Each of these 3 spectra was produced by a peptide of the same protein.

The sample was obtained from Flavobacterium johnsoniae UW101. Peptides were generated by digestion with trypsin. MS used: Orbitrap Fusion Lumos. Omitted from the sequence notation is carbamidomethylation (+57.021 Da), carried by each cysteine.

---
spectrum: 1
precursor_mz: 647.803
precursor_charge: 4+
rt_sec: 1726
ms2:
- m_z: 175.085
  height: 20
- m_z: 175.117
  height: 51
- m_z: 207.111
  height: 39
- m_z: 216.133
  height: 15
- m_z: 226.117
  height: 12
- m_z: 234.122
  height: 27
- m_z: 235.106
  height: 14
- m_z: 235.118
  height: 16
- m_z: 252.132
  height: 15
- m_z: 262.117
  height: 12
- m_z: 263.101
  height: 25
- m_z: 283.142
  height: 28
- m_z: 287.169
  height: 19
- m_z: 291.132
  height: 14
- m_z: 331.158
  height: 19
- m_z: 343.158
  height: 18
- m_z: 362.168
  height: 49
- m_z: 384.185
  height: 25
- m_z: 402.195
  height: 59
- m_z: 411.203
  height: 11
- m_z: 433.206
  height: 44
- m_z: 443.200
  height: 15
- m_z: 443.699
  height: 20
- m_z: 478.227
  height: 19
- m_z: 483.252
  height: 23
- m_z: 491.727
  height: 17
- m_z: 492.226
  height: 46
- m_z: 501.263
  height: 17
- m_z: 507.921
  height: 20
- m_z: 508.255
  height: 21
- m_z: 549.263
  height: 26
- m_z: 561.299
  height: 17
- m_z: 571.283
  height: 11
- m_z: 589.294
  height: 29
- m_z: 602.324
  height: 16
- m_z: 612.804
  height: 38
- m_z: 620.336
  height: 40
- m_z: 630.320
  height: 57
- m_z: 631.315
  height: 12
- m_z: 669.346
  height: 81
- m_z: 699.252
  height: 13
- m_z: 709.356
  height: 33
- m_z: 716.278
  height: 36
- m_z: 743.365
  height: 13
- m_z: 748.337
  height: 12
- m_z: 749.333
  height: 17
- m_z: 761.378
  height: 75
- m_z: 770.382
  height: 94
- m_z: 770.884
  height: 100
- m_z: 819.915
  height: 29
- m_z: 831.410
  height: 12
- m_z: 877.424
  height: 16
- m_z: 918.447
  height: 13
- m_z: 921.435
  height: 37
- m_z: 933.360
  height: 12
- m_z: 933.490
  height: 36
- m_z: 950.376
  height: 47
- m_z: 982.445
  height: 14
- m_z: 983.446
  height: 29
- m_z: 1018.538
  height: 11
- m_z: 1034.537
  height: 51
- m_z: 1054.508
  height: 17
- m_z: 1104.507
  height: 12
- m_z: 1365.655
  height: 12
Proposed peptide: AYKDENNDVW[Oxidation]LFRPDENYKR, probability 90%
Labelled peaks:
175.117,y1
207.111,a2
235.106,b2
478.227,b4
612.804,y9^2
669.346,y10^2
709.356,y5
761.378,y11-H2O^2
770.382,y11^2
770.884,y11^2 13C
819.915,y12^2
877.424,y13^2
921.435,y7
950.376,b8
1104.507,y17-H2O^2

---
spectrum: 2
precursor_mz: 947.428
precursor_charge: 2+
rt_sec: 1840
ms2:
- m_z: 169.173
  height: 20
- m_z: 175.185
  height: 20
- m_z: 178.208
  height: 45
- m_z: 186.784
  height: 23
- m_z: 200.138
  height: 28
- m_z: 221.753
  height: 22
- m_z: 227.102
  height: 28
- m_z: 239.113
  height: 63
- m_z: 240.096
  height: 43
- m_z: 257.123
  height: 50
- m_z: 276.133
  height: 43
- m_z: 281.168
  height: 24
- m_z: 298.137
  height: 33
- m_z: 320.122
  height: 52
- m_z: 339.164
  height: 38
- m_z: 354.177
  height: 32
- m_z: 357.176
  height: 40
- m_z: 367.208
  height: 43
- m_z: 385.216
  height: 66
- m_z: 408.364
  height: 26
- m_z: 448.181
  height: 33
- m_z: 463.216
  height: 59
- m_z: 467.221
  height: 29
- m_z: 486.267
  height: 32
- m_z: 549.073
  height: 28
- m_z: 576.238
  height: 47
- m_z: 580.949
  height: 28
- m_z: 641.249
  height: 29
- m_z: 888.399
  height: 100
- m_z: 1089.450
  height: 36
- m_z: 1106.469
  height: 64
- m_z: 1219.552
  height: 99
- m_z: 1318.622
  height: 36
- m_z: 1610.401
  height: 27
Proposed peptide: DGFQQVIW[Dioxidation]TDDATHTK, probability 90%
Labelled peaks:
239.113,internal TH
257.123,internal QQ
276.133,internal FQ
320.122,b3
367.208,y3-H2O
385.216,y3
448.181,b4
486.267,y4
576.238,b5
888.399,y8
1089.450,y9-NH3
1106.469,y9
1219.552,y10
1318.622,y11

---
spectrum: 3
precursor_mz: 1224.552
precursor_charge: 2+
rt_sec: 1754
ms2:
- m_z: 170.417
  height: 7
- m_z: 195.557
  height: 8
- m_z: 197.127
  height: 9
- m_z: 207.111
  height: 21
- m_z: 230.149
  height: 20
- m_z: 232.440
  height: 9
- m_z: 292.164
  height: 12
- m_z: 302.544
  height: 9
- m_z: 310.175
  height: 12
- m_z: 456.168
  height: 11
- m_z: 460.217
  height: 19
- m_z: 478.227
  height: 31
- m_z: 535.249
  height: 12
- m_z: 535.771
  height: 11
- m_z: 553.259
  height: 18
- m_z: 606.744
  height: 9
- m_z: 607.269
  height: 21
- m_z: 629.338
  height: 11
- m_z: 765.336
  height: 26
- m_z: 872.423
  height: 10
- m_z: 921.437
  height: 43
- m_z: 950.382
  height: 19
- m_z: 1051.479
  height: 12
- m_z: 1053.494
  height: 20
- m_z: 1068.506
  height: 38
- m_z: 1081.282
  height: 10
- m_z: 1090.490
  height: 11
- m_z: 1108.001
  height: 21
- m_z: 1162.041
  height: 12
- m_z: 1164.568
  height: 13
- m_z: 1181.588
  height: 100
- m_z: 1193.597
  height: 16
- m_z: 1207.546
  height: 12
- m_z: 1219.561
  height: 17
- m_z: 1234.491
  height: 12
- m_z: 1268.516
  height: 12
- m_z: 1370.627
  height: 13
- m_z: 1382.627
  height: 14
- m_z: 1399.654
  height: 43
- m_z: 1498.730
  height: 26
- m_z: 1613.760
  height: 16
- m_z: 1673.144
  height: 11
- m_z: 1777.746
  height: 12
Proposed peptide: AYKDENNDVW[Dioxidation]LFRPDENYK, probability 90%
Labelled peaks:
207.111,a2
292.164,y2-H2O
310.175,y2
456.168,internal PDEN
460.217,b4-H2O
478.227,b4
535.249,y4-H2O
553.259,y4
607.269,b5
765.336,y6
921.437,y7
950.382,b8
1051.479,y8-NH3
1068.506,y8
1164.568,y9-NH3
1181.588,y9
1382.627,y10-NH3
1399.654,y10
1498.730,y11
1613.760,y12

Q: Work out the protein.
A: Branched-chain-amino-acid aminotransferase (Fjoh_4770, A5FAK5).

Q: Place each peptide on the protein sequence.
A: AYKDENNDVWLFRPDENYK (79-97), AYKDENNDVWLFRPDENYKR (79-98), DGFQQVIWTDDATHTK (215-230).

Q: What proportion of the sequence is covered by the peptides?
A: Sequence coverage: 36/356 residues, 10%.